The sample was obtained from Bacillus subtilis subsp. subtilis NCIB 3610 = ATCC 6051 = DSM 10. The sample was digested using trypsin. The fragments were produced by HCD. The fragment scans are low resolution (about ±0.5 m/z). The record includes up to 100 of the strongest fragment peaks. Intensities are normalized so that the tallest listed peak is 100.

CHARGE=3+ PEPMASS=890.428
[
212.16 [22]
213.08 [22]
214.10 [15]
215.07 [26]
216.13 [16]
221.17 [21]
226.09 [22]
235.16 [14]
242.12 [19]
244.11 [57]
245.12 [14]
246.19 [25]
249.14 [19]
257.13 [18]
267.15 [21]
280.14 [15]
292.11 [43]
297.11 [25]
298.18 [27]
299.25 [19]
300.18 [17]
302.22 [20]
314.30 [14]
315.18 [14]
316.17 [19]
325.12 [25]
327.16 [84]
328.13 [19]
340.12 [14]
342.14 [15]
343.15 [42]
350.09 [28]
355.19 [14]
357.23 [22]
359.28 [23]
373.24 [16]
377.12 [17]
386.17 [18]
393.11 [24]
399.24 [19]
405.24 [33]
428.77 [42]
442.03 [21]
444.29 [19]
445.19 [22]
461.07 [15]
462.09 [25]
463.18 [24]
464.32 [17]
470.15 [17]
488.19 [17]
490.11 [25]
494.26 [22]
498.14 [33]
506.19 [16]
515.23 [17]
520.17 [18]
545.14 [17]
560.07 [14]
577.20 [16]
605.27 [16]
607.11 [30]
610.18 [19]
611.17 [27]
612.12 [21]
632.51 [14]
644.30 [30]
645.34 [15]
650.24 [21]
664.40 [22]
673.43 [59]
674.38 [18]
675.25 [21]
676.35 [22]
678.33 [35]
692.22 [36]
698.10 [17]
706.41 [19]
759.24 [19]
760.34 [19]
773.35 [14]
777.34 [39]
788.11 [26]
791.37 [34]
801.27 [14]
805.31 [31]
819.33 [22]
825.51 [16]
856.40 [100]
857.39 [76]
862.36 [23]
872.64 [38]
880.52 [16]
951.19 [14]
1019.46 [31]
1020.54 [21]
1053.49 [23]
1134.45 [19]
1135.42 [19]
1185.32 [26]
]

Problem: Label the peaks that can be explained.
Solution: 244.11 b2 | 246.19 y2 | 325.12 b3-H2O | 342.14 y3-NH3 | 343.15 b3 | 359.28 y3 | 428.77 y8++ | 488.19 b4-H2O | 506.19 b4 | 515.23 y5 | 545.14 b5-H2O | 644.30 y6 | 645.34 y6 M+1 | 673.43 y12++ | 675.25 b6-NH3 | 692.22 b6 | 777.34 a7 | 805.31 b7 | 856.40 y8 | 1019.46 y9 | 1020.54 y9 M+1 | 1134.45 y10

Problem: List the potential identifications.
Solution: ENVYGEIYQLDPNDYPDEGVIVK
Confidence: almost certain, 99%

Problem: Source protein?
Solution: Ribosomal protein L11 methyltransferase (prmA, P54460), residues 43 to 65.

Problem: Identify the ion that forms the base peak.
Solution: That's y8 at m/z 856.40, in other words the last 8 residues (PDEGVIVK), charge 1+.

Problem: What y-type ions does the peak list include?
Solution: y2, y3, y5, y6, y8, y9, y10 and y12.

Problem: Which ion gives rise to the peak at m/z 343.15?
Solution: m/z 343.15 is b3: the first 3 residues (ENV), charge 1+.